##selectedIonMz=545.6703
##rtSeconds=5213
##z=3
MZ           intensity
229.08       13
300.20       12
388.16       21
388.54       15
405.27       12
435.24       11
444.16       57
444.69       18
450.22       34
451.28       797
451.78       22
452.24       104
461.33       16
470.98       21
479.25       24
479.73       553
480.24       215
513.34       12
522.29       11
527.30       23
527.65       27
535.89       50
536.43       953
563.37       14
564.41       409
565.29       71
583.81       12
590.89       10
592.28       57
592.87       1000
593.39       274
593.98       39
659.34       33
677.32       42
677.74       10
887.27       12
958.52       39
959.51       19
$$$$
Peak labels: {"b6^2": 444.16, "y1": 451.28, "b7-H2O^2": 470.98, "b7^2": 479.73, "b8-H2O^2": 527.30, "b8^2": 536.43, "y2": 564.41, "y2 iso1": 565.29, "b9^2": 592.87, "b4": 659.34, "b7": 958.52, "b7 iso1": 959.51}
Suggested sequence: (+304.21)-GPAELDALLK(+304.21) (confidence 99%)
Modified residues: a TMTpro tag on the N-terminus and a TMTpro tag on K10
Error: -0.6 ppm
Matched intensity: 79%
Cleavages seen: 5 of 9
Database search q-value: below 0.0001
Protein match: Lipoprotein (KY5_1924c, A0A291Q5Q7)

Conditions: Sample organism: Streptomyces formicae. Conditions of this sample: material: whole-cell biomass; medium: SFM agar; time: 5 days growth. Peptides were generated by digestion with trypsin. Measured on Orbitrap Eclipse (CID). The fragment scans are low resolution (about ±0.5 m/z).